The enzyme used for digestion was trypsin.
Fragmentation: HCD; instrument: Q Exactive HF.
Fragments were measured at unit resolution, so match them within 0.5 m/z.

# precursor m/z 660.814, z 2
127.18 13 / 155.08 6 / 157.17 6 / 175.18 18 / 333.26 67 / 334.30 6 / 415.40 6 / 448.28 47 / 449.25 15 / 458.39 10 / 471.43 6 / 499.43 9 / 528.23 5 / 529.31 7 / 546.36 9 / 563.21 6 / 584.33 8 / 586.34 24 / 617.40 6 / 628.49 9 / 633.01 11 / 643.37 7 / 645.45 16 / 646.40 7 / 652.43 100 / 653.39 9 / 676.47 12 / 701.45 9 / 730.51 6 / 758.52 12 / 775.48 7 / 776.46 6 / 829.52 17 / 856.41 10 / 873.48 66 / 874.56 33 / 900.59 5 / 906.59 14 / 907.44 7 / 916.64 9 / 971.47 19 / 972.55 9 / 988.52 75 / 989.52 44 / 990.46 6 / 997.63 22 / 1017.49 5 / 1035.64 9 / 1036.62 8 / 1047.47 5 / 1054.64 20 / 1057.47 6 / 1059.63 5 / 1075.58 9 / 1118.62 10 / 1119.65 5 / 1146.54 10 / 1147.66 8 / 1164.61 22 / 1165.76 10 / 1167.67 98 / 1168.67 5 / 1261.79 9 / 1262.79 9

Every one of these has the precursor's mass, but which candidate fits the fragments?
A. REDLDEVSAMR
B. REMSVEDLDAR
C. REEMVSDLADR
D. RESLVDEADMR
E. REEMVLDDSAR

Candidate E: REEMVLDDSAR.

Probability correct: 99%
Ion assignments:
175.18 → y1
333.26 → y3
448.28 → y4
563.21 → y5
676.47 → y6
775.48 → y7
906.59 → y8
1035.64 → y9
1164.61 → y10
415.40 → b3
546.36 → b4
645.45 → b5
758.52 → b6
873.48 → b7
988.52 → b8
1075.58 → b9
1146.54 → b10
157.17 → y1-H2O
1017.49 → y9-H2O
528.23 → b4-H2O
529.31 → b4-NH3
856.41 → b7-NH3
971.47 → b8-NH3
1057.47 → b9-H2O
617.40 → a5
730.51 → a6
1047.47 → a9
1118.62 → a10
449.25 → y4+i
646.40 → b5+i
874.56 → b7+i
907.44 → y8+i
972.55 → b8-NH3+i
989.52 → b8+i
1036.62 → y9+i
1165.76 → y10+i